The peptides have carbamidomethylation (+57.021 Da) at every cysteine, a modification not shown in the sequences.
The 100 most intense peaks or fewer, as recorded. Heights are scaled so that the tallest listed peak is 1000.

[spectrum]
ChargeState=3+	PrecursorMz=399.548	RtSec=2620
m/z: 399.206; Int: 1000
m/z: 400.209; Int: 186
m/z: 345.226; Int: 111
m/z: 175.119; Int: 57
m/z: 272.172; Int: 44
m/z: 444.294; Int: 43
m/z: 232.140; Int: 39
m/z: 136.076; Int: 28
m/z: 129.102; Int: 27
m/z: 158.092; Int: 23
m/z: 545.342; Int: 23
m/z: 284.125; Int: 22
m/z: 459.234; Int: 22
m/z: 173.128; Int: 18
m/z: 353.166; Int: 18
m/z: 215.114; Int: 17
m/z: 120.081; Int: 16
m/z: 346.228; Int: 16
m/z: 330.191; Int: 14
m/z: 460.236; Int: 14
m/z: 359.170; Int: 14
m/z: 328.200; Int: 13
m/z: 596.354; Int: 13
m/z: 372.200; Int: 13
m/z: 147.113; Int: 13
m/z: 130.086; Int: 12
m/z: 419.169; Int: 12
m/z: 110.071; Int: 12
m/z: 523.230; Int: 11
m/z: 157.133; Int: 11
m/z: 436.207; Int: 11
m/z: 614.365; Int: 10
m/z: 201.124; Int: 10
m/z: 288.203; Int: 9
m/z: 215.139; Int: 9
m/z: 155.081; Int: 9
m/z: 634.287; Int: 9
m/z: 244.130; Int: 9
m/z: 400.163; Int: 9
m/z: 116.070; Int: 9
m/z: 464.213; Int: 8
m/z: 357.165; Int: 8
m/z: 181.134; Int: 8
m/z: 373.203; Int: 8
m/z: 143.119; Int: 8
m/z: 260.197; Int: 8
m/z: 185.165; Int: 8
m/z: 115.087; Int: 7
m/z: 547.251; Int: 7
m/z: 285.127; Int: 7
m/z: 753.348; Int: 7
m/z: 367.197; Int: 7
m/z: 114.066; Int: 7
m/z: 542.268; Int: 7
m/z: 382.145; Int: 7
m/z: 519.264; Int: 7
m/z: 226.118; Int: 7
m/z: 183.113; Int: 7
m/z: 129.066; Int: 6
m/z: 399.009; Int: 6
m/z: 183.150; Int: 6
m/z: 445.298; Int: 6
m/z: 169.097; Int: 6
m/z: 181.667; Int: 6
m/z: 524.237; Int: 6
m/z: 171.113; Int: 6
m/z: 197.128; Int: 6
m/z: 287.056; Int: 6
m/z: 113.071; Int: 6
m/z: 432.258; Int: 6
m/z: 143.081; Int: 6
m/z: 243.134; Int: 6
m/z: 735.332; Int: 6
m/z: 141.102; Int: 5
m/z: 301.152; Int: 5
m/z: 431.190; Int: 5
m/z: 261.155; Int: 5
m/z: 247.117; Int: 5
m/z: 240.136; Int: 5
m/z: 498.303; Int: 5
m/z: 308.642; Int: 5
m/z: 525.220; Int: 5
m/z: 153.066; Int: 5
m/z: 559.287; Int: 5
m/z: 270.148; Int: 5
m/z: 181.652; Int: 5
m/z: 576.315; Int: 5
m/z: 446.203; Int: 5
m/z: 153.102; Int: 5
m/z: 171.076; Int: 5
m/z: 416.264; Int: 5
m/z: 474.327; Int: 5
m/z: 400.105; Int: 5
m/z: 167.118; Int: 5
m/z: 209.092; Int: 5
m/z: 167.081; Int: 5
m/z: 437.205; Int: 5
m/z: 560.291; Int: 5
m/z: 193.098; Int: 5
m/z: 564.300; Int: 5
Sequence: KDGYTSTVLGR (prob. 0.99)
Monoisotopic mass: 1195.6197 Da
Measured neutral mass: 1195.622 Da
Peak labels: 136.076 (imm. Y) | 143.119 (internal LG-CO) | 158.092 (y1-NH3+) | 171.113 (internal LG) | 173.128 (internal TV-CO) | 175.119 (y1+) | 183.113 (internal TV-H2O) | 201.124 (internal TV) | 215.114 (y2-NH3+) | 226.118 (b2-H2O+) | 232.140 (y2+) | 244.130 (b2+) | 284.125 (b3-NH3+) | 285.127 (b3-NH3+ M+1) | 301.152 (b3+) | 328.200 (y3-NH3+) | 345.226 (y3+) | 346.228 (y3+ M+1) | 444.294 (y4+) | 445.298 (y4+ M+1) | 446.203 (b4-H2O+) | 464.213 (b4+) | 545.342 (y5+) | 547.251 (b5-H2O+) | 614.365 (y6-H2O+) | 634.287 (b6-H2O+) | 735.332 (b7-H2O+) | 753.348 (b7+)

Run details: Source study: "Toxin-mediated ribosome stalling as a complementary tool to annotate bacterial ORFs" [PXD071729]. This one is from Mycobacterium tuberculosis H37Rv. Protein digestion was performed with trypsin. Note that the instrument was Orbitrap Eclipse.